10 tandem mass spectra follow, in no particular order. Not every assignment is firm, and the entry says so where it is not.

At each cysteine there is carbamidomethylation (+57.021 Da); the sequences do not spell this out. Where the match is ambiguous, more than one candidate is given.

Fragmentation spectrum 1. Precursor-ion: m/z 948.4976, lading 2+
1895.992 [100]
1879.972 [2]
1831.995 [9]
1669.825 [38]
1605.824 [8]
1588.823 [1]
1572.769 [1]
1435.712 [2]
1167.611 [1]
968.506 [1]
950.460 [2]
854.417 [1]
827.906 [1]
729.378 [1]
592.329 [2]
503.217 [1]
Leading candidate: LIPHMHSIIQYM(+15.99)LQR, 0.90
Peaks accounted for: 1895.992 [parent] | 1669.825 [y13] | 1605.824 [y13-CH4SO] | 950.460 [y7-NH3] | 1435.712 [y11] | 592.329 [b5] | 729.378 [b6] | 854.417 [y6] | 1167.611 [y9] | 1572.769 [y12] | 503.217 [int(PHMH)]

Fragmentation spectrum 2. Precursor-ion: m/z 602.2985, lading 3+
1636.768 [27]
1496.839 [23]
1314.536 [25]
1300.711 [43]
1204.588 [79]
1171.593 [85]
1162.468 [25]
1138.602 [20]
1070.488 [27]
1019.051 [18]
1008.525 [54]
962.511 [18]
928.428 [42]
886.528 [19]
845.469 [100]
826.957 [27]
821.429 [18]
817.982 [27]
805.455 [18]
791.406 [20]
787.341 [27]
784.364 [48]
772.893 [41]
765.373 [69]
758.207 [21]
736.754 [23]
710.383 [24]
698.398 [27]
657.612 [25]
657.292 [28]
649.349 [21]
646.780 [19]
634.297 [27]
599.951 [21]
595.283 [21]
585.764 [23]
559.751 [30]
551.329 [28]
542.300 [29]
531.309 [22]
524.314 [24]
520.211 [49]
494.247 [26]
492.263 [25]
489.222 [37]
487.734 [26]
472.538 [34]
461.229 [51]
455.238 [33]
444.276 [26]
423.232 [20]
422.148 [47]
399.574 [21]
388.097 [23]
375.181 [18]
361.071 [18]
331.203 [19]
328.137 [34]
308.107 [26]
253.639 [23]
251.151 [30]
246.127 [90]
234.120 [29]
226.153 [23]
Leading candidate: NFCIVYYFFGHIPK, 0.90
Peaks accounted for: 845.469 [y7] | 1171.593 [y9] | 1008.525 [y8] | 422.148 [b3] | 489.222 [int(FFGH)] | 455.238 [int(FGHI)] | 234.120 [a2] | 551.329 [y5] | 634.297 [b5] | 698.398 [y6] | 226.153 [y2-H2O] | 423.232 [y7^2+]

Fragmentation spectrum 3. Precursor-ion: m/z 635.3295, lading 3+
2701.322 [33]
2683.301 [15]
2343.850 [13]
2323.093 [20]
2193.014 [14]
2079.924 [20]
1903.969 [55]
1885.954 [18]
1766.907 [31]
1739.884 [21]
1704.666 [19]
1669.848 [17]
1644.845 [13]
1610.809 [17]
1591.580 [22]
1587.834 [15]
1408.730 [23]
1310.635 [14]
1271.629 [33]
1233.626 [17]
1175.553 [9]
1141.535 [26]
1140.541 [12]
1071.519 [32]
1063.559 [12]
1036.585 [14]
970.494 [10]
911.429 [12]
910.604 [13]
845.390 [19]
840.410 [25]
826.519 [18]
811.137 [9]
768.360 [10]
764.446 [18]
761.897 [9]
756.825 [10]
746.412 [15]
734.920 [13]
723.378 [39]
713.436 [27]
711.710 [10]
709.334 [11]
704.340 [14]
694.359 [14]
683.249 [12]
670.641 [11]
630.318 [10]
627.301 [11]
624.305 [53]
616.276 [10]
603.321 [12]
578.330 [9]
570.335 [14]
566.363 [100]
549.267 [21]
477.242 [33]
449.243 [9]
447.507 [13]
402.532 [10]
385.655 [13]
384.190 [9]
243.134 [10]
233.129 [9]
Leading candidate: HPFLVGLHYSFQTTEK, 0.90
Peaks accounted for: 1903.969 [parent] | 1766.907 [y15] | 840.410 [y7] | 1408.730 [b12-H2O] | 764.446 [b7] | 1669.848 [y14] | 1610.809 [b14-H2O] | 1310.635 [y11] | 1140.541 [y9] | 627.301 [y10^2+] | 761.897 [y13^2+]

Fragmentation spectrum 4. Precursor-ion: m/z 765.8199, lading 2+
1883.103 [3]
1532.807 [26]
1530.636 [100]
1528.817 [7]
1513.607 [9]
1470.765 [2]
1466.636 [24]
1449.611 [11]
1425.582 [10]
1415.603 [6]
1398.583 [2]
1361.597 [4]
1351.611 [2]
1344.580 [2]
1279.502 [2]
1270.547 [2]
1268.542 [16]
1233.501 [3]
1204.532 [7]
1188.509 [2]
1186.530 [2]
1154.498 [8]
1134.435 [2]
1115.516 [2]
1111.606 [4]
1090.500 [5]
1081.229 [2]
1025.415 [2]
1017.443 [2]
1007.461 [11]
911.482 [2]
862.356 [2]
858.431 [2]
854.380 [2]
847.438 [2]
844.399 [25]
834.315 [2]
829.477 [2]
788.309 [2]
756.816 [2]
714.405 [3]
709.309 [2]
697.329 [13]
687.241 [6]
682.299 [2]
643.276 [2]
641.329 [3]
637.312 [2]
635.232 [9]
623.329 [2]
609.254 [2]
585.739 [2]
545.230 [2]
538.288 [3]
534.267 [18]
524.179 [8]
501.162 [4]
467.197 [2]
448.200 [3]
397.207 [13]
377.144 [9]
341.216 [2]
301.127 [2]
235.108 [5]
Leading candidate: DFNM(+15.99)YFYHYSK, 0.99
Peaks accounted for: 1530.636 [parent] | 844.399 [y6] | 534.267 [y4] | 1268.542 [y9] | 697.329 [y5] | 397.207 [y3] | 1007.461 [y7] | 377.144 [b3] | 524.179 [b4] | 1154.498 [y8] | 1415.603 [y10] | 687.241 [b5] | 1090.500 [y8-CH4SO] | 235.108 [a2] | 1233.501 [b9-CH4SO] | 448.200 [int(FYH)] | 756.816 [parent-H2O^2+] | 1351.611 [y10-CH4SO] | 1398.583 [y10-NH3] | 834.315 [b6] | 1134.435 [b8]

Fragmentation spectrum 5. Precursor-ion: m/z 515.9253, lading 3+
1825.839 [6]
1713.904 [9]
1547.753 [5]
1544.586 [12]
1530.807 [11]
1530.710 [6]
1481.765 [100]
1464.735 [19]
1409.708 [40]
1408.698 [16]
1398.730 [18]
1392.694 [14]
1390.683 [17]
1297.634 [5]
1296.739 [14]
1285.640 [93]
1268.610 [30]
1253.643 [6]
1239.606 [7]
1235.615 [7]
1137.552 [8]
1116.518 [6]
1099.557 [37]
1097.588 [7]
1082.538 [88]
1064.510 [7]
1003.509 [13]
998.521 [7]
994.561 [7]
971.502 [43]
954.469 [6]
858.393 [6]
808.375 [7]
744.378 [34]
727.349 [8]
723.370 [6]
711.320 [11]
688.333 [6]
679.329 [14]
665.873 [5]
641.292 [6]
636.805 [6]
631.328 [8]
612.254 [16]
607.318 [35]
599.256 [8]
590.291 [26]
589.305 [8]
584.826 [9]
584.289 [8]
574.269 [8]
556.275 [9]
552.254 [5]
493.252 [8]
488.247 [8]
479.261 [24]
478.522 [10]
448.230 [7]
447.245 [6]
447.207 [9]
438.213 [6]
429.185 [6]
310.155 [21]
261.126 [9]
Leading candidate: M(+15.99)LWQNLHQFGQK, 0.99
Peaks accounted for: 1285.640 [y10] | 1082.538 [y9-NH3] | 971.502 [y8] | 1099.557 [y9] | 607.318 [y5] | 744.378 [y6] | 1268.610 [y10-NH3] | 590.291 [y5-NH3] | 479.261 [y4] | 1398.730 [y11] | 1003.509 [b8-CH4SO] | 261.126 [b2] | 447.207 [b3] | 727.349 [y6-NH3] | 493.252 [int(QNLH)] | 954.469 [y8-NH3] | 429.185 [int(WQN)]

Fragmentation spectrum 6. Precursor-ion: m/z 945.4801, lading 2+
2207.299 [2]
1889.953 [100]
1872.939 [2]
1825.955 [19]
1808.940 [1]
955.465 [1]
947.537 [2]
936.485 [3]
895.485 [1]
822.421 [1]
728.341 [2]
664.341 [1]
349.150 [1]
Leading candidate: GVM(+15.99)ISHSNIIASITGM(+15.99)AR, 0.60
Peaks accounted for: 1889.953 [parent] | 936.485 [parent-H2O^2+] | 728.341 [b7] | 664.341 [y6] | 955.465 [b9] | 822.421 [y8]

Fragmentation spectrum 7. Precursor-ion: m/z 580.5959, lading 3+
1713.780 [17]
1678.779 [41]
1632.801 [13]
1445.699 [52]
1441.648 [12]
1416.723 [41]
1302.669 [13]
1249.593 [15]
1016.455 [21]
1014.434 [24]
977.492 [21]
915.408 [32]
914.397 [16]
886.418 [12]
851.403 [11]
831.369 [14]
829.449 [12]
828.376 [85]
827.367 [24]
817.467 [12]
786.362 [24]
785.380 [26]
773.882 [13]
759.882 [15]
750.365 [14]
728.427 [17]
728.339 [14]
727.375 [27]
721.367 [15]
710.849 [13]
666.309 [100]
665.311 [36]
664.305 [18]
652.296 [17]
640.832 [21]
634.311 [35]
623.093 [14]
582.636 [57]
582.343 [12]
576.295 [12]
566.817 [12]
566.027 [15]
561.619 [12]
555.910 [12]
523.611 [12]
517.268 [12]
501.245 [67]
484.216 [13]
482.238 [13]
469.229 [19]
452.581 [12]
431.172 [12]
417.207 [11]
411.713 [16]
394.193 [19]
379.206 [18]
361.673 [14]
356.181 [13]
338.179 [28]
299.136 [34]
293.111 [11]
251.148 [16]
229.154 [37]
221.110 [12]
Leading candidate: VHTELM(+15.99)GEYYYYR, 0.90
Peaks accounted for: 501.245 [y3] | 338.179 [b3] | 827.367 [y5] | 664.305 [y4] | 484.216 [y3-NH3]

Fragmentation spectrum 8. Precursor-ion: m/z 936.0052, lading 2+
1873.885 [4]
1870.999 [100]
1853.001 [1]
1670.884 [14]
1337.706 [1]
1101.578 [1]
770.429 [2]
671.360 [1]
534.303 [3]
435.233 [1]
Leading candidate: SLPHVHVALWINSQGGR, 0.90
Peaks accounted for: 1870.999 [parent] | 1670.884 [y15] | 534.303 [b5] | 770.429 [b7] | 671.360 [b6] | 1337.706 [y12] | 1101.578 [y10] | 435.233 [b4]

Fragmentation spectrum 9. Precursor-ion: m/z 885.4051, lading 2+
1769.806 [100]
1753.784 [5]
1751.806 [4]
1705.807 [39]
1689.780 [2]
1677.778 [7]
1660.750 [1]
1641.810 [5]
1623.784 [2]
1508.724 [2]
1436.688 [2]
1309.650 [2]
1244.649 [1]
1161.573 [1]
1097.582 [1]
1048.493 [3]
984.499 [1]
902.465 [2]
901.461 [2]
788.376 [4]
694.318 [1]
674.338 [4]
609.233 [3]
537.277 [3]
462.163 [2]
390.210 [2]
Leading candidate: M(+15.99)NAEFIM(+15.99)LNHFSQR, 0.90
Peaks accounted for: 1769.806 [parent] | 674.338 [y5] | 788.376 [y6] | 1048.493 [y8] | 537.277 [y4] | 609.233 [b5] | 462.163 [b4] | 1508.724 [y12] | 902.465 [y7 isotope] | 390.210 [y3] | 901.461 [y7] | 1161.573 [y9] | 1097.582 [y9-CH4SO] | 1244.649 [y10-CH4SO] | 984.499 [y8-CH4SO]

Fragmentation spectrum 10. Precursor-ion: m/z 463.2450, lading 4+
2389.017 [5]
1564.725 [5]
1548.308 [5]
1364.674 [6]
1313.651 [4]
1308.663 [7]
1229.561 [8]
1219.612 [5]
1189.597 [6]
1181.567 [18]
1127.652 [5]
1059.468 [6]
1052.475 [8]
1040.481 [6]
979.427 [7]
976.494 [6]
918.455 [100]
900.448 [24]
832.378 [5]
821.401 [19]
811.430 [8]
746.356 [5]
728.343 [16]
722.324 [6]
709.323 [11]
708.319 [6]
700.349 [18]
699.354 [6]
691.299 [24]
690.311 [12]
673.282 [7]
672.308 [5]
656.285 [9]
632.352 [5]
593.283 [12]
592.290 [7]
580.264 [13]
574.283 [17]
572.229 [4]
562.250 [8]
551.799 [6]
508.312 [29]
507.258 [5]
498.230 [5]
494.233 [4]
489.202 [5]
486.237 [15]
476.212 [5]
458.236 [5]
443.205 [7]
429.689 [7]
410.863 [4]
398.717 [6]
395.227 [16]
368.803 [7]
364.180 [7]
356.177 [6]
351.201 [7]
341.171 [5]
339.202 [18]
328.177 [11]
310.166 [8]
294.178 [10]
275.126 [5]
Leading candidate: LHWHHLM(+15.99)SNGIITFK, 0.99
Peaks accounted for: 508.312 [y4] | 574.283 [b4] | 395.227 [y3] | 486.237 [b7^2+] | 294.178 [y2] | 1229.561 [b10] | 1040.481 [b8-H2O] | 356.177 [b5^2+]

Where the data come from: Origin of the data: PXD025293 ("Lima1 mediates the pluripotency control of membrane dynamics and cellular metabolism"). Sample origin: Mus musculus. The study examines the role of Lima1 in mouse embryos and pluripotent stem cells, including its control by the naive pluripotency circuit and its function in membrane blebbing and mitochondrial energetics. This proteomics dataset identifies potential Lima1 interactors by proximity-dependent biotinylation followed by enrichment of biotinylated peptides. The enzyme used for digestion was trypsin. The mass spectrometer used for acquisition was timsTOF Pro. The peak lists were processed by MaxQuant, which moves fragments of known charge to their 1+ m/z.